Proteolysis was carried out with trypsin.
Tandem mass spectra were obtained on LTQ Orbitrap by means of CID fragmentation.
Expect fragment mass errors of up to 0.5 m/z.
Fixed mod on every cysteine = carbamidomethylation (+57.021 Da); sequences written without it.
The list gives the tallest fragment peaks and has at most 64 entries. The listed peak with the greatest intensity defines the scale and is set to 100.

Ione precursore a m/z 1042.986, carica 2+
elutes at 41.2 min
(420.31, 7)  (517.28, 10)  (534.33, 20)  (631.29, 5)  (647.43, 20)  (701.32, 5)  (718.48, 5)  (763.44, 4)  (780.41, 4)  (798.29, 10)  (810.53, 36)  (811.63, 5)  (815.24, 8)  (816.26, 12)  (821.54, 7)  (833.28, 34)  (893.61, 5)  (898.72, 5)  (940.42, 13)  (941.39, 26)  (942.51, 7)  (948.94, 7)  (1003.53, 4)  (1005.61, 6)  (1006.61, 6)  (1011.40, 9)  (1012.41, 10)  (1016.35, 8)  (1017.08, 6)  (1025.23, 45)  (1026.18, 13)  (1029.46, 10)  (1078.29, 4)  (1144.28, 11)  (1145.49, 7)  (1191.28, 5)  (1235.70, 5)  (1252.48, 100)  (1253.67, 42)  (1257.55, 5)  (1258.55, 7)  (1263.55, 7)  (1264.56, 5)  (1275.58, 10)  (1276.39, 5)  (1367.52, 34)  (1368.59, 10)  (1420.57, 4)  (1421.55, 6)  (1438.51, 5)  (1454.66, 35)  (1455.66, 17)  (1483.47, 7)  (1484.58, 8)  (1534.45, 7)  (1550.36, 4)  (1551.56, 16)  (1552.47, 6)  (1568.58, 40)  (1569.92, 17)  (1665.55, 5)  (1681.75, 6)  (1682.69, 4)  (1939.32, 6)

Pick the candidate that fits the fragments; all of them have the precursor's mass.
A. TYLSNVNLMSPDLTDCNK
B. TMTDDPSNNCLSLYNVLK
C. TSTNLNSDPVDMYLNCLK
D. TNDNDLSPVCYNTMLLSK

C
Matched b and y ions per candidate: 3 for A, 1 for B, 23 for C and 2 for D.

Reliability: 99%
What each peak is: 420.31 = y3 | 517.28 = b5 | 534.33 = y4 | 631.29 = b6 | 647.43 = y5 | 701.32 = b7-NH3 | 718.48 = b7 | 810.53 = y6 | 811.63 = y6 13C | 815.24 = b8-H2O | 816.26 = b8-NH3 | 833.28 = b8 | 898.72 = y15^2+ | 941.39 = y7 | 942.51 = y7 13C | 948.94 = y16^2+ | 1011.40 = b10-H2O | 1012.41 = b10-NH3 | 1029.46 = b10 | 1144.28 = b11 | 1252.48 = y10 | 1253.67 = y10 13C | 1257.55 = b12-H2O | 1258.55 = b12-NH3 | 1275.58 = b12 | 1276.39 = b12 13C | 1367.52 = y11 | 1368.59 = y11 13C | 1420.57 = b13-H2O | 1421.55 = b13-NH3 | 1438.51 = b13 | 1454.66 = y12 | 1455.66 = y12 13C | 1551.56 = b14 | 1552.47 = b14 13C | 1568.58 = y13 | 1665.55 = b15 | 1681.75 = y14 | 1682.69 = y14 13C